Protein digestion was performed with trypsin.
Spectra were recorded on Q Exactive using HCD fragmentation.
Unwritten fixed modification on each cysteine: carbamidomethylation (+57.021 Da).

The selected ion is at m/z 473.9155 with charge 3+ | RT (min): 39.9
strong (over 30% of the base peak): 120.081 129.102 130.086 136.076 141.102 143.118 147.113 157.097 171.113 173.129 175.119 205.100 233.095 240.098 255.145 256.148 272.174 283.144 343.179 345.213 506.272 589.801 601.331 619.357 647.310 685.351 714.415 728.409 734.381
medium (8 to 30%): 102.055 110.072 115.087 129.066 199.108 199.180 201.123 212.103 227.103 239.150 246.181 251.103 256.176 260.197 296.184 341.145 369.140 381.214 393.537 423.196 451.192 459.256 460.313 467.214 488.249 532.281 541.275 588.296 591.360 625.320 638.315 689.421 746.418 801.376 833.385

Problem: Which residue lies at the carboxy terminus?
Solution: Lysine (K).

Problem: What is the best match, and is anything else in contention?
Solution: VAAPSEHPWQAVK (very likely)

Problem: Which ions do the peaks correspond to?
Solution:
imm E	102.06
imm H	110.07
y1-H2O	129.10
y1-NH3	130.09
a2	143.12
y1	147.11
b2	171.11
y2	246.18
y10^3+	393.54
y9^2+	541.28
y10^2+	589.80
y11^2+	625.32
y6	728.41
Likely also present: VRYSLDPENPTK (3+, m/z 473.58): b2 256.18, y3 345.21, y4 459.26, b4 506.27, y5 588.30, b5 619.36, y6 685.35, b6 734.38